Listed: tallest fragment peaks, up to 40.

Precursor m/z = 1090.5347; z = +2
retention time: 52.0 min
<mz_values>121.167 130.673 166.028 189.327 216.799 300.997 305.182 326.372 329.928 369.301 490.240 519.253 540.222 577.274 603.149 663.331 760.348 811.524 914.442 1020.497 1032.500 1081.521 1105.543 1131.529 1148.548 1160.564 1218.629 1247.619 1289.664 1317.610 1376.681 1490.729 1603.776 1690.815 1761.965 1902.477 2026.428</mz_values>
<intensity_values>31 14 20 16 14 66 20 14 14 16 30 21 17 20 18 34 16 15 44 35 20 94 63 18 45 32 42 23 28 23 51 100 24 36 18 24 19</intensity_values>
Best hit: TTATDTVNSALGNAK(lac)SAAESAK
Reliability: 0.40
Ions assigned: 305.182: y3; 663.331: y7; 1081.521: parent-H2O++; 1105.543: y11; 1218.629: y12; 1289.664: y13; 1317.610: b14; 1376.681: y14; 1490.729: y15

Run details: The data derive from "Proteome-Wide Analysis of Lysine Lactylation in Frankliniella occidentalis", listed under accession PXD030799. The biological source of the sample is Frankliniella sp. BIOUG14947-G11. Sample conditions: material: whole insect; extract: anti-lactyllysine immunoaffinity enrichment. Protease used: trypsin. MS instrument: Q Exactive HF | fragmentation: HCD.